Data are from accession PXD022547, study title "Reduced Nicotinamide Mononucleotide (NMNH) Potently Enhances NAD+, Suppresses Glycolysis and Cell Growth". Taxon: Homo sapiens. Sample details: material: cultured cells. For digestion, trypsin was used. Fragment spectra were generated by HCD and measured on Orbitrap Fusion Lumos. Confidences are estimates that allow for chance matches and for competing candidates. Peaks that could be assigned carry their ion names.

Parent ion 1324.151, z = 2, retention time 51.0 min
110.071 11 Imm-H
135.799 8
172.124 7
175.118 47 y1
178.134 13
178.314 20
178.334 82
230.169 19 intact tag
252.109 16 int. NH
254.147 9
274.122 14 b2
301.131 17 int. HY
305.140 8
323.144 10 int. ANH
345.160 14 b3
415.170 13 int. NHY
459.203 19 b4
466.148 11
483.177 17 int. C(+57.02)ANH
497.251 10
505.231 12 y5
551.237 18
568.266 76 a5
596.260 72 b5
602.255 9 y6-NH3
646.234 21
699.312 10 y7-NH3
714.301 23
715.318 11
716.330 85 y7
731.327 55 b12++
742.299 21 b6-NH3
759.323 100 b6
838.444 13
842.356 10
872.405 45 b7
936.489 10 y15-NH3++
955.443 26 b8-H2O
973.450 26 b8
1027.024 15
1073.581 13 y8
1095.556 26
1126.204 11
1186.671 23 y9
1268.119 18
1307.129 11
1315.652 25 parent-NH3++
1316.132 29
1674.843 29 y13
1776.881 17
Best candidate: IC(+57.02)ANHYITPMMELK(+229.16)PNAGSDR, probability 99%
PTMs: carbamidomethylation on C2 and a TMT 6/10/11-plex tag on K14
Molecular formula: C110[13C]4H184N31[15N]O34S3
Calculated mass: 2646.2919 Da
Backbone bonds with an ion: 12 of 20
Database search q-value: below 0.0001
Protein match: Ran-specific GTPase-activating protein (RANBP1, P43487)
Position in protein: 98-118
Taxon: Homo sapiens